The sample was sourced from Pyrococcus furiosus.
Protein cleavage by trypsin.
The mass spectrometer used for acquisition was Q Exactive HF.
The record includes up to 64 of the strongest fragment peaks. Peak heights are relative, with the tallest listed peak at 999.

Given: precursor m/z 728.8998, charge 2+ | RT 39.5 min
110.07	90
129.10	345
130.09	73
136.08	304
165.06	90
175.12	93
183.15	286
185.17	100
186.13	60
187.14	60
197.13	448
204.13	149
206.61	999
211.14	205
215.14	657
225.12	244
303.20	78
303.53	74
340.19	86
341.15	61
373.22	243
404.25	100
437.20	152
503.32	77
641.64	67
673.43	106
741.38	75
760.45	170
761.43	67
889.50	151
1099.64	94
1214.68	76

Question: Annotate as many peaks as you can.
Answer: y2 204.13 | y3 303.20 | y4 404.25 | y5 503.32 | y7 673.43 | y8 760.45 | y9 889.50 | y11 1099.64 | y12 1214.68 | y1-H2O 129.10 | y1-NH3 130.09 | y2-H2O 186.13 | b2-H2O 225.12 | b4-H2O 437.20 | a2 215.14 | internal PLE 340.19

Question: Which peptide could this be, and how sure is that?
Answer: EIDPLESAVVTVGK - 99%

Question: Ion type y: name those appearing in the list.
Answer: y2, y3, y4, y5, y7, y8, y9, y11 and y12.

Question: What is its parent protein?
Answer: Iaa-amino acid hydrolase homolog 1 (PF0597, Q8U375), residues 278 to 291; number of other genes with the same peptide: 1.

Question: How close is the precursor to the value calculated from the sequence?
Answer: Referenced to the computed m/z of 728.8983, the error is +2.0 ppm.